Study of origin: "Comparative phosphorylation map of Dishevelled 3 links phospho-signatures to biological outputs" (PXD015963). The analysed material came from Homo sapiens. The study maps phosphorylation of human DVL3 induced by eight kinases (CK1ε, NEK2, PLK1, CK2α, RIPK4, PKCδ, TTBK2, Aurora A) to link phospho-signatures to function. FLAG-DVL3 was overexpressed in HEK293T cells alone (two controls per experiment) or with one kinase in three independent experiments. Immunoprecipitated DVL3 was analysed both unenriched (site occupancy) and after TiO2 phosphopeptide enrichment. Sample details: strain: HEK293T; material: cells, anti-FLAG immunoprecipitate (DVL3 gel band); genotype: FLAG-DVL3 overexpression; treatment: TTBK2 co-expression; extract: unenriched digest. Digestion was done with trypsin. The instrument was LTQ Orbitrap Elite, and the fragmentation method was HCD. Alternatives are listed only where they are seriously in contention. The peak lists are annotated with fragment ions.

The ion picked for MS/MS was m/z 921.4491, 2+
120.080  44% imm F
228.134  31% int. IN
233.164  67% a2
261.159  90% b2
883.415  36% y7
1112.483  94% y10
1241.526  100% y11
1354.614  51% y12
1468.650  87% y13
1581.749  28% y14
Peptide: FLINLEGGDIREESSY 0.90
Molecular formula: C81H124N20O29
Monoisotopic mass: 1840.8843 Da
Error: -0.4 ppm
Matched intensity: 100%
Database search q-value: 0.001
Species: Homo sapiens
Neutral mass: 1840.884 Da
Peptide ends: one end was not made by the enzyme